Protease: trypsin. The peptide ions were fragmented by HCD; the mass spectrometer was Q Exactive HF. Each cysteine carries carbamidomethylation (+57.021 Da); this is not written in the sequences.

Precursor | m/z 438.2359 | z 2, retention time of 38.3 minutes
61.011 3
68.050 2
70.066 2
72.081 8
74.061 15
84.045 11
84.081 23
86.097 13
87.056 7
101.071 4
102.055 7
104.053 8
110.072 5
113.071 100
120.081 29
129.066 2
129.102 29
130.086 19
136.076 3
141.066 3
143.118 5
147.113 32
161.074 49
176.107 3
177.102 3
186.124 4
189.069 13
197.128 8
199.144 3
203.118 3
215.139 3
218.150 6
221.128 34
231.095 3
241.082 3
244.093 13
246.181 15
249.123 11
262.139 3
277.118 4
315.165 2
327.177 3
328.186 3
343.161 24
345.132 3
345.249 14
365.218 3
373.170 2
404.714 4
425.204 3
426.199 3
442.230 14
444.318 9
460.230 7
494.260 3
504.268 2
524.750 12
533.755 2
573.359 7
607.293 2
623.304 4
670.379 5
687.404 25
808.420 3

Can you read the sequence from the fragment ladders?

The precursor ion (m/z 438.2359, charge 2+) has a neutral mass of 874.457 Da.

y series, reading in from the C-terminus, initial value water plus a proton (19.018):
y1 147.113: +128.095 = K
y2 246.181: +99.068 = V
y3 345.249: +99.068 = V
y4 444.318: +99.069 = V
y5 573.359: +129.041 = E
y6 687.404: +114.045 = N
From the last y ion up to MH+: 188.06 = possibly G + M, or S + T

These singly charged ions give only part of the sequence: {188.06}NEVVVK.

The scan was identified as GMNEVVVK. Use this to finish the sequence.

- GM: calculated 188.062, observed 188.06
Total: 874.458 Da calculated, 874.457 Da from the precursor.

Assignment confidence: confident, 99%
Peak identities: y1 147.113, y2 246.181, y3 345.249, y4 444.318, y5 573.359, y6 687.404, b2 189.069, y1-H2O 129.102, y1-NH3 130.086, y6-NH3 670.379, a2 161.074, internal EVV 328.186, internal NEV 343.161, internal NEVV 442.230, imm(V) 72.081, imm(E-H2O) 84.045, imm(K-NH3) 84.081, imm(N) 87.056, imm(E) 102.055, imm(M) 104.053